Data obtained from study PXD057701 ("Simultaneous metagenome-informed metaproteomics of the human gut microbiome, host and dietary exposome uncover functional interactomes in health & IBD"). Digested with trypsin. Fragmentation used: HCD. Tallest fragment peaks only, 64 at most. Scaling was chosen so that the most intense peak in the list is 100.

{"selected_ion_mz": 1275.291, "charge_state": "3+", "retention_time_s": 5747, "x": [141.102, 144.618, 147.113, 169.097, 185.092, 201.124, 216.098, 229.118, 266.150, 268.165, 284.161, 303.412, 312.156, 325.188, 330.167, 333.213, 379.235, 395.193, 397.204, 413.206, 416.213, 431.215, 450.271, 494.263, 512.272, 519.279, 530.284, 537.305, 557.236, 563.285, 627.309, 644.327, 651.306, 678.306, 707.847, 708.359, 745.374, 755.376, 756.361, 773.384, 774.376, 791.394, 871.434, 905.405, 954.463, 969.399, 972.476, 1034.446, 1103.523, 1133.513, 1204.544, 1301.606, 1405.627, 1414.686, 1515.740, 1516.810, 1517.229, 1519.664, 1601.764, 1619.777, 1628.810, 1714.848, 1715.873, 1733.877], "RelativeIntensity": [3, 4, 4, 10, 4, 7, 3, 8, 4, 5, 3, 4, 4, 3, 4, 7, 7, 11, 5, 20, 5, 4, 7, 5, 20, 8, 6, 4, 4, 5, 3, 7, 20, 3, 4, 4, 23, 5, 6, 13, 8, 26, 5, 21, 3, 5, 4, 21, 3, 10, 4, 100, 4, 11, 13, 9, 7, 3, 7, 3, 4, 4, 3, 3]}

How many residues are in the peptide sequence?
Its length is 37 residues.

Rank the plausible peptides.
DITTVNFPPALASGGGYTMSSQLTLPAVEC(cam)PEGESVK
Probability: 0.99
Other possibilities: none in contention

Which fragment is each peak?
147.113 y1, 333.213 y3, 519.279 y5, 745.374 y7, 905.405 y8, 1034.446 y9, 1133.513 y10, 1204.544 y11, 1301.606 y12, 651.306 y12^2, 1414.686 y13, 707.847 y13^2, 1515.740 y14, 1628.810 y15, 1517.229 y30^2, 229.118 b2, 330.167 b3, 431.215 b4, 530.284 b5, 644.327 b6, 791.394 b7, 312.156 b3-H2O, 413.206 b4-H2O, 512.272 b5-H2O, 773.384 b7-H2O, 774.376 b7-NH3, 201.124 a2, 141.102 PA-CO internal, 169.097 PA internal, 216.098 SQ internal, 266.150 PPA internal, 268.165 PAV internal, 379.235 PPAL internal, 416.213 TTVN internal, 450.271 PPALA internal, 537.305 PPALAS internal, 557.236 PAVEC(cam) internal